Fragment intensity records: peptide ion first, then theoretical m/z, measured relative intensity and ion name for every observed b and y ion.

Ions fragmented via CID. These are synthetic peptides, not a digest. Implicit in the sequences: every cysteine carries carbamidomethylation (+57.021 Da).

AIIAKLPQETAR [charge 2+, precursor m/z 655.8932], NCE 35
<pre>
298.213/12 b3
347.204/3 y3
351.182/1 y6^2+
369.250/13 b4
471.772/10 y8^2+
476.246/1 y4
497.345/9 b5
507.291/16 y9^2+
563.833/32 y10^2+
604.305/2 y5
610.429/44 b6
620.375/3 y11^2+
701.358/100 y6
814.442/64 y7
942.537/24 y8
964.583/2 b9
1013.574/13 y9
1126.658/4 y10
</pre>

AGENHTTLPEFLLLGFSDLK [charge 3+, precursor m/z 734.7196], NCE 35
<pre>
260.197/3 y2
375.224/9 y3
412.698/1 b8^2+
446.761/4 y8^2+
461.225/3 b9^2+
462.256/7 y4
503.303/2 y9^2+
509.210/1 b5
525.746/2 b10^2+
576.837/3 y10^2+
599.280/13 b11^2+
609.324/22 y5
610.258/8 b6
641.358/6 y11^2+
655.822/30 b12^2+
666.346/100 y6
689.884/10 y12^2+
711.306/4 b7
712.364/90 b13^2+
746.427/5 y13^2+
768.906/60 b14^2+
779.430/31 y7
797.417/24 b15^2+
824.390/8 b8
870.951/11 b16^2+
892.514/17 y8
914.467/17 b17^2+
916.004/4 y16^2+
921.442/2 b9
971.981/7 b18^2+
973.025/11 y17^2+
1005.598/4 y9
1028.523/14 b19^2+
1037.546/1 y18^2+
1050.485/3 b10
1152.666/2 y10
1197.553/1 b11
1310.638/2 b12
</pre>

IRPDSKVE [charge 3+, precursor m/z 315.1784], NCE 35
<pre>
135.600/4 b2^2+
148.060/3 y1
231.632/1 y4^2+
241.640/8 b4^2+
247.129/2 y2
270.192/32 b2
285.156/3 b5^2+
289.145/1 y5^2+
337.671/100 y6^2+
349.203/2 b6^2+
367.245/4 b3
375.224/4 y3
398.737/4 b7^2+
415.722/52 y7^2+
462.256/7 y4
482.272/1 b4
577.283/2 y5
</pre>

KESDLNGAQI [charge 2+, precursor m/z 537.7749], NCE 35
<pre>
258.145/3 b2
260.160/22 y2
331.198/3 y3
344.169/1 b6^2+
345.177/3 b3
372.680/12 b7^2+
388.219/11 y4
408.198/25 b8^2+
460.204/8 b4
472.228/100 b9^2+
502.262/17 y5
573.288/20 b5
615.346/3 y6
687.331/22 b6
730.373/4 y7
744.352/12 b7
815.389/59 b8
817.405/3 y8
943.448/41 b9
946.448/1 y9
</pre>

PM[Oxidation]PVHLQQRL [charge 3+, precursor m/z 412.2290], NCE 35
<pre>
245.095/15 b2
272.664/1 y4^2+
288.203/1 y2
289.641/15 b5^2+
329.206/15 y5^2+
346.183/5 b6^2+
397.735/18 y6^2+
416.262/4 y3
441.217/4 b4
447.269/3 y7^2+
495.796/100 y8^2+
544.320/16 y4
552.293/2 b9^2+
569.313/16 y9^2+
578.276/13 b5
657.404/9 y5
794.463/1 y6
</pre>

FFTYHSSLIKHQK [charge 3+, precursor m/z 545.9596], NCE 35
<pre>
295.144/7 b2
396.192/2 b3
412.230/4 y3
435.693/2 b7^2+
470.782/2 y8^2+
539.312/3 y9^2+
540.325/29 y4
620.844/7 y10^2+
653.409/2 y5
671.367/100 y11^2+
681.354/1 b11^2+
744.902/16 y12^2+
</pre>

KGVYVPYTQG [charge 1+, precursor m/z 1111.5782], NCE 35
<pre>
448.255/8 b4
547.324/100 b5
565.262/70 y5
644.377/3 b6
664.330/14 y6
807.440/23 b7
827.393/2 y7
908.488/37 b8
983.483/5 y9
1036.546/51 b9
</pre>

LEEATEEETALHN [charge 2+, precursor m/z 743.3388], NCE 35
<pre>
243.134/11 b2
270.120/19 y2
372.177/11 b3
383.204/14 y3
443.214/14 b4
454.241/42 y4
544.261/14 b5
555.289/34 y5
557.754/2 y10^2+
622.276/25 y11^2+
673.304/16 b6
677.312/100 b12^2+
684.331/38 y6
686.797/10 y12^2+
802.346/14 b7
813.374/57 y7
931.389/19 b8
942.416/46 y8
1032.437/24 b9
1043.464/58 y9
1103.474/14 b10
1114.501/29 y10
1216.558/17 b11
1243.544/31 y11
1353.617/5 b12
</pre>

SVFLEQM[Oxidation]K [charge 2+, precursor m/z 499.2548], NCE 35
<pre>
187.108/17 b2
294.148/2 y2
334.176/15 b3
406.205/100 y6^2+
422.207/7 y3
447.260/9 b4
455.739/2 y7^2+
551.249/25 y4
576.303/3 b5
664.333/27 y5
704.361/2 b6
811.402/81 y6
851.397/4 b7
</pre>